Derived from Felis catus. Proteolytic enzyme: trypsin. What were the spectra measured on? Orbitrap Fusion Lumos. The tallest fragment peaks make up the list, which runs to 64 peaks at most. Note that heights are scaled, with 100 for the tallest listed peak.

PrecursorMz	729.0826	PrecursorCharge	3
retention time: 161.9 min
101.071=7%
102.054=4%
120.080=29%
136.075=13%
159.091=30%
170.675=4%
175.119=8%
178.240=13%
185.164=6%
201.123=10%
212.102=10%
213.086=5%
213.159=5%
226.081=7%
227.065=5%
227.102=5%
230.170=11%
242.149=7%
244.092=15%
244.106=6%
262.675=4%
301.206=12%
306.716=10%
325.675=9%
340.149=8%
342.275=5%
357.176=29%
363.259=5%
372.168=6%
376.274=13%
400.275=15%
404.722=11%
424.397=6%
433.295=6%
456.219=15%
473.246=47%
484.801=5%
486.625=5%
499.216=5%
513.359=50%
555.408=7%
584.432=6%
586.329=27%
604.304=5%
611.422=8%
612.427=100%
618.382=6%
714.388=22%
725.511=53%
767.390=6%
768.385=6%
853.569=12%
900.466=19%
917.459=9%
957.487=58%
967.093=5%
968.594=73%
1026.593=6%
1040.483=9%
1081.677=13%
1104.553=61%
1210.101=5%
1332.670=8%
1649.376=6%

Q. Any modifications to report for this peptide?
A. Yes, as follows: a TMT 6/10/11-plex tag on the N-terminus.

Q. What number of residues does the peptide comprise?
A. It contains 17 residues.

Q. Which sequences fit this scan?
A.
  (tmt)-AVIVIQDIFGWQLPNSR (prob. 0.99)

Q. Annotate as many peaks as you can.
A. 101.071 = imm. Q, 120.080 = imm. F, 159.091 = imm. W, 175.119 = y1, 185.164 = int VI-CO, 212.102 = int PN, 213.159 = int VI, 230.170 = tag ion, 242.149 = int IQ, 244.092 = int QD, 244.106 = int GW, 301.206 = b1, 357.176 = int IQD, 372.168 = int GWQ, 400.275 = b2, 456.219 = y4-NH3, 473.246 = y4, 513.359 = b3, 584.432 = a4, 586.329 = y5, 612.427 = b4, 714.388 = y6, 725.511 = b5, 853.569 = b6, 900.466 = y7, 957.487 = y8, 968.594 = b7, 1081.677 = b8, 1104.553 = y9, 1332.670 = y11